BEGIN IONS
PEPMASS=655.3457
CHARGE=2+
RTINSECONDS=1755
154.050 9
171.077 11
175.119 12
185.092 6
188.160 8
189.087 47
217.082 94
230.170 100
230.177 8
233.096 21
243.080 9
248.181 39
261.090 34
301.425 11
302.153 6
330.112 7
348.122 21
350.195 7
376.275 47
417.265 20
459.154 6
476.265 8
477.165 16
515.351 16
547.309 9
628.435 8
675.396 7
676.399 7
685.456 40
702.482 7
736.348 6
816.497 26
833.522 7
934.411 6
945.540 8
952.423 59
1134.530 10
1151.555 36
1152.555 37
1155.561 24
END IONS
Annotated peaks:
230.170  cleaved tag
217.082  b2
376.275  y1
189.087  a2
685.456  y4-NH3
261.090  internal EM
816.497  y5-NH3
348.122  b3
233.096  internal EM-CO
417.265  y5^2
515.351  y2-NH3
477.165  b4
547.309  y7^2
243.080  internal EM-H2O
945.540  y6-NH3
628.435  y3-NH3
833.522  y5
330.112  b3-H2O
702.482  y4
934.411  b8
302.153  internal MGL
459.154  b4-H2O
Peptide: SEMEMGLRK(tmt) [99%]
Modified residues: a TMT 6/10/11-plex tag on K9; Elemental formula: C51[13C]4H97N14[15N]O17S2; Precursor mass error: +2.7 ppm; Matched intensity: 65%; Bond coverage: 5 of 8; Protein: Hexokinase-1 (Hk1, P17710); Protein positions: 549-557

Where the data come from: Organism(s): Mus musculus. Experimental condition: run type: fraction series; material: hippocampus; time: 12 months of age; extract: RIPA-insoluble fraction (8 M urea, 2% SDS); tmt mix: wild type and N40K transgenic; fraction: 32. For digestion, trypsin was used. Acquisition details: instrument Q Exactive HF, fragmentation HCD.